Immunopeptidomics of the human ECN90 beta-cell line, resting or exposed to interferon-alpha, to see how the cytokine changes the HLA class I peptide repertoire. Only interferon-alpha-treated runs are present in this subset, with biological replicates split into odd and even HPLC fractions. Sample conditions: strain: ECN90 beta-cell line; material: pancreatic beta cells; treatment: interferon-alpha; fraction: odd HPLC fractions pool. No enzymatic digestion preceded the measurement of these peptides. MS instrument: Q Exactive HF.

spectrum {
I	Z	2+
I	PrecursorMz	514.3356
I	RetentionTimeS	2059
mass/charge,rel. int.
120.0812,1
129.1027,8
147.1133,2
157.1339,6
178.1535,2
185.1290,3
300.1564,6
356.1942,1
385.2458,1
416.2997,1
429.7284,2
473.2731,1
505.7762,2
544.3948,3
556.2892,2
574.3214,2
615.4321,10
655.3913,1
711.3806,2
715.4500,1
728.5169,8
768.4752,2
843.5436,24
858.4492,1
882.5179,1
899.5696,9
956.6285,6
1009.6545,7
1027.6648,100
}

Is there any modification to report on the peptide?
No, none.

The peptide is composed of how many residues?
It has 9 residues.

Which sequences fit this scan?
ALDIAKRLK, probability 0.99

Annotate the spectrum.
1027.66 (precursor), 843.54 (y7), 615.43 (y5), 728.52 (y6), 129.10 (y1-H2O), 300.16 (b3), 956.63 (y8), 157.13 (a2), 544.39 (y4), 185.13 (b2), 768.48 (b7), 147.11 (y1), 416.30 (y3)